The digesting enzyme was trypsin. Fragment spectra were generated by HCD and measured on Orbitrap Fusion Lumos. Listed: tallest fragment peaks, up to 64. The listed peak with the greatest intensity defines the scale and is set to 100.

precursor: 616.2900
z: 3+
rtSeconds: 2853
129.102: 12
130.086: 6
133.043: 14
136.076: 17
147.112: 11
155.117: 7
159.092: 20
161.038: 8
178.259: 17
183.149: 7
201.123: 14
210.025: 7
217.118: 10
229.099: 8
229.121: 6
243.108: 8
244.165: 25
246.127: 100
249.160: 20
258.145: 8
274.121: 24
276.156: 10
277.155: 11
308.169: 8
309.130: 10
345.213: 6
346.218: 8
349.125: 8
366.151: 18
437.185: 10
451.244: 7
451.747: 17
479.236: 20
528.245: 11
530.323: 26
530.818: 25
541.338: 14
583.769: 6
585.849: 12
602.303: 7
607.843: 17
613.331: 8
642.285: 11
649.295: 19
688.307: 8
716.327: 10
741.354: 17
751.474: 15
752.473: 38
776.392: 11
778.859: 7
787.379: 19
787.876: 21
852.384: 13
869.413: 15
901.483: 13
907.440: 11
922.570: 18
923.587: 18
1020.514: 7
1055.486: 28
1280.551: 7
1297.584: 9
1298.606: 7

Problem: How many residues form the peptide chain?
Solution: Length: 14 residues.

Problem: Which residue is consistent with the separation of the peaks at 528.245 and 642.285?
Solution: The residue mass of asparagine (N) is 114.043, which matches the gap of 114.040.

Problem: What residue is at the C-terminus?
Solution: Lysine (K)

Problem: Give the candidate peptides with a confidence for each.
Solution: C(cam)IYINQWQVNHDEK
Conf.: 99%

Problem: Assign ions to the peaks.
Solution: [(129.102, "y(1)-H2O"), (130.086, "y(1)-NH3"), (133.043, "a(1)"), (136.076, "immonium Y"), (147.112, "y(1)"), (159.092, "immonium W"), (243.108, "NQ internal"), (246.127, "a(2)"), (249.160, "IY-CO internal"), (258.145, "y(2)-H2O"), (274.121, "b(2)"), (276.156, "y(2)"), (277.155, "IY internal"), (437.185, "b(3)"), (479.236, "QVNH internal"), (528.245, "y(4)"), (583.769, "y(9)-NH3++"), (642.285, "y(5)"), (649.295, "y(10)++"), (741.354, "y(6)"), (778.859, "y(12)-NH3++"), (787.379, "y(12)++"), (787.876, "y(12)++ 13C"), (852.384, "y(7)-NH3"), (869.413, "y(7)"), (1055.486, "y(8)"), (1280.551, "y(10)-NH3"), (1297.584, "y(10)")]

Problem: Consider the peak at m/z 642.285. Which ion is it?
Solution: The ion observed at m/z 642.285 is y(5). It represents the last 5 residues (NHDEK), charge 1+.

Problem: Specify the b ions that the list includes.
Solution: b2 and b3.

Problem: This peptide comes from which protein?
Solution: Cytochrome P450 1A2 (Cyp1a2, P00186), residues 404 to 417.